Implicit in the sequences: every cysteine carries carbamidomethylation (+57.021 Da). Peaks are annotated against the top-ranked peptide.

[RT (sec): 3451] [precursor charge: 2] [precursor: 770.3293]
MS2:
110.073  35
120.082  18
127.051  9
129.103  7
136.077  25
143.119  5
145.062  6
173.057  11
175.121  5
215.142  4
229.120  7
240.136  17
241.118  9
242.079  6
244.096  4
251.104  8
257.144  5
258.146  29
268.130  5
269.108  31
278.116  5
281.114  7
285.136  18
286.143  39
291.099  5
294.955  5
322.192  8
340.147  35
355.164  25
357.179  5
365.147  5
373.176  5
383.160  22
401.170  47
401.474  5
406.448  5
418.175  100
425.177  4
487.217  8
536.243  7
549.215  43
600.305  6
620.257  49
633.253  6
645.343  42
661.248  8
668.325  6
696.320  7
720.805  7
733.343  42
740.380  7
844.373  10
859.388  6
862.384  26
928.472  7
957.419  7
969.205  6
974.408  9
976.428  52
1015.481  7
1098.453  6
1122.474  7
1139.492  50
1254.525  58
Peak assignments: 281.114 -> y2; 418.175 -> y3; 549.215 -> y4; 620.257 -> y5; 733.343 -> y6; 862.384 -> y7; 976.428 -> y8; 1139.492 -> y9; 1254.525 -> y10; 173.057 -> b2; 286.143 -> b3; 401.170 -> b4; 1122.474 -> b10; 844.373 -> y7-H2O; 268.130 -> b3-H2O; 383.160 -> b4-H2O; 661.248 -> b6-NH3; 974.408 -> b9-NH3; 145.062 -> a2; 258.146 -> a3; 373.176 -> a4; 229.120 -> internal LD; 244.096 -> internal NE; 257.144 -> internal HF-CO; 269.108 -> internal MH; 278.116 -> internal YN; 285.136 -> internal HF; 340.147 -> internal AMH; 357.179 -> internal NEL; 487.217 -> internal AMHF; 110.073 -> immonium H; 120.082 -> immonium F; 136.077 -> immonium Y
Best hit: N[Deamidated]GLDYNELAMHFD 99%
Molecular formula: C67H94N16O24S | Precursor error: +6.0 ppm | Share of listed intensity explained: 76% | Bond coverage: 10 of 12 | Order taken from the database: N1-G2, F12-D13

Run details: Taxonomy: Homo sapiens. Ions fragmented via HCD.